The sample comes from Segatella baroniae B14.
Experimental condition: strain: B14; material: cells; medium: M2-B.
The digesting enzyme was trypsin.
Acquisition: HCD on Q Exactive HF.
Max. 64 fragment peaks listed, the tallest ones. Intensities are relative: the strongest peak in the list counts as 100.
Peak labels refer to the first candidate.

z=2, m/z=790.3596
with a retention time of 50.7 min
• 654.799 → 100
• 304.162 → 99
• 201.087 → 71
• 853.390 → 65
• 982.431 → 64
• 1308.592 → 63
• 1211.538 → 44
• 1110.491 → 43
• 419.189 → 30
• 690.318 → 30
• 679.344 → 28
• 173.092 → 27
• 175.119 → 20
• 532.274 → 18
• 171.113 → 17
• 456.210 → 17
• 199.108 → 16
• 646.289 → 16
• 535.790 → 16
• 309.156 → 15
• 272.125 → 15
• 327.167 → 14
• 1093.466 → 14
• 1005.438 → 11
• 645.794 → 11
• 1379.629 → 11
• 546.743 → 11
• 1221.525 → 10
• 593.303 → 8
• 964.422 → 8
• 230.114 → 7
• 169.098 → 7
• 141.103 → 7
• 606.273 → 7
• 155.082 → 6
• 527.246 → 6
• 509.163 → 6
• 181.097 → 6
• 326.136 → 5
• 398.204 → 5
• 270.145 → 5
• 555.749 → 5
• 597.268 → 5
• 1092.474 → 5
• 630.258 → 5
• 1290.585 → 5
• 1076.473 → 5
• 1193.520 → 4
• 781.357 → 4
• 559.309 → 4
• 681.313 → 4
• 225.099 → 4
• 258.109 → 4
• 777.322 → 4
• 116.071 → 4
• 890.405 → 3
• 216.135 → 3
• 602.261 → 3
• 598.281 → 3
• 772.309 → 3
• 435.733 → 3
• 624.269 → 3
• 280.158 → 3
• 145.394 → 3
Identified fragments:
175.119	y1
304.162	y2
419.189	y3
532.274	y4
679.344	y5
853.390	y6
982.431	y7
1110.491	y8
555.749	y8(2+)
1211.538	y9
606.273	y9(2+)
1308.592	y10
654.799	y10(2+)
1379.629	y11
690.318	y11(2+)
201.087	b2
272.125	b3
598.281	b6
964.422	y7-H2O
1092.474	y8-H2O
1093.466	y8-NH3
546.743	y8-H2O(2+)
1193.520	y9-H2O
597.268	y9-H2O(2+)
1290.585	y10-H2O
645.794	y10-H2O(2+)
646.289	y10-NH3(2+)
681.313	y11-H2O(2+)
173.092	a2
781.357	prec-H2O(2+)
141.103	int. AP-CO
169.098	int. AP
171.113	int. PT-CO
181.097	int. PT-H2O
199.108	int. PT
230.114	int. TQ
258.109	int. QE
270.145	int. APT
309.156	int. PTQ-H2O
327.167	int. PTQ
398.204	int. APTQ
456.210	int. PTQE
630.258	int. PTQEC(+71.04)
777.322	int. PTQEC(+71.04)F
Assignment: AEAPTQEC(+71.04)FIDER (90%)
Modifications: propionamide on C8; Chemical formula: C66H102N18O25S; Calculated mass: 1578.6984 Da; Organism: Segatella baroniae; Order not shown by the fragments: A1-E2